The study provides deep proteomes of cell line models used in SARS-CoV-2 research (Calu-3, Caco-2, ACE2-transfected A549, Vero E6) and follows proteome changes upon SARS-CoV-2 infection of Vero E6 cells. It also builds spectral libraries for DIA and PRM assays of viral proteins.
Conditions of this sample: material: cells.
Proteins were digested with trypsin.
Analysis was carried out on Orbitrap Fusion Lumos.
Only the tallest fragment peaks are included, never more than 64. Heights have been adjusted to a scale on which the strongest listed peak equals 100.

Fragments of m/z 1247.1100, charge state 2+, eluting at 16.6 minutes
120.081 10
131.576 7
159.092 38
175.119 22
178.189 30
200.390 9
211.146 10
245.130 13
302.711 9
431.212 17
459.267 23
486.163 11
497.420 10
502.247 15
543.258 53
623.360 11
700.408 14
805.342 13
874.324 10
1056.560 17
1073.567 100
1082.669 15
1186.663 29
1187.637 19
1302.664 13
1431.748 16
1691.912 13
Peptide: MLWAADDFLEDLPFEQIGNLR
Match confidence: 90%
Mods: none | Formula: C114H169N27O34S | Precursor mass error: +0.3 ppm | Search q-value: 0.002 | Precursor neutral mass: 2492.205 Da | Order not shown by the fragments: M1-L2, A5-D11, P13-E15, Q16-I17, G18-L20
Peaks accounted for: 120.081 immonium F; 159.092 immonium W; 175.119 y_1; 211.146 int. LP; 245.130 b_2; 431.212 b_3; 459.267 y_4; 502.247 b_4; 700.408 y_6; 1056.560 y_9-NH3; 1073.567 y_9; 1186.663 y_10